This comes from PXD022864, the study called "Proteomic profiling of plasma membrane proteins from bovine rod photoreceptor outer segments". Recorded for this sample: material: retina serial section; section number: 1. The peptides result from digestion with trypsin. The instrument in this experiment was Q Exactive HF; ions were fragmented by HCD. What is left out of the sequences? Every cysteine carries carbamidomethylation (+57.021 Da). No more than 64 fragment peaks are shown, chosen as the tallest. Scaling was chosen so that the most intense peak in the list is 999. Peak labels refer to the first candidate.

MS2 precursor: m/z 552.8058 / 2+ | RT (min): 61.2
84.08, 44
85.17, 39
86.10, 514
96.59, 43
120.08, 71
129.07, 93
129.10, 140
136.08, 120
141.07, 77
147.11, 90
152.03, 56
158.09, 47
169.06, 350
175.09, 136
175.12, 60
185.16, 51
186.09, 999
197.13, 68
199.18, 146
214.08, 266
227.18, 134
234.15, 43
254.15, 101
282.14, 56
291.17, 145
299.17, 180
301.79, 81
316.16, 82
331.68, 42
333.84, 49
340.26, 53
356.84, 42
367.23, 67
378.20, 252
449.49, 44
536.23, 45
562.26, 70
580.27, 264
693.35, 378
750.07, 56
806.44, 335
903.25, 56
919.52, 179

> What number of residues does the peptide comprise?
10 residues.

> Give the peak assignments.
mz,ion
147.11,y1 +K
234.15,y2 +S
291.17,y3 +G
378.20,y4 +S
580.27,y5 +W[Oxidation]
693.35,y6 +L
806.44,y7 +L
919.52,y8 +I
186.09,b2 +GQ
299.17,b3 +I
129.10,y1-H2O
562.26,y5-H2O
169.06,b2-NH3
282.14,b3-NH3
158.09,a2
199.18,int. IL-CO
227.18,int. IL
316.16,int. LW[Oxidation]
340.26,int. ILL
84.08,K-NH3 immonium
86.10,L/I immonium

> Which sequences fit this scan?
GQILLW[Oxidation]SGSK (confidence 0.90)

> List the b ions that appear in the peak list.
b2 and b3.

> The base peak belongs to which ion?
Ion b2 is the peak at m/z 186.09: the first 2 residues (GQ), charge 1+.

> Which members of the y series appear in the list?
y1, y2, y3, y4, y5, y6, y7 and y8.

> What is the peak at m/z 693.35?
At m/z 693.35: y6, corresponding to the last 6 residues (LWSGSK), charge 1+.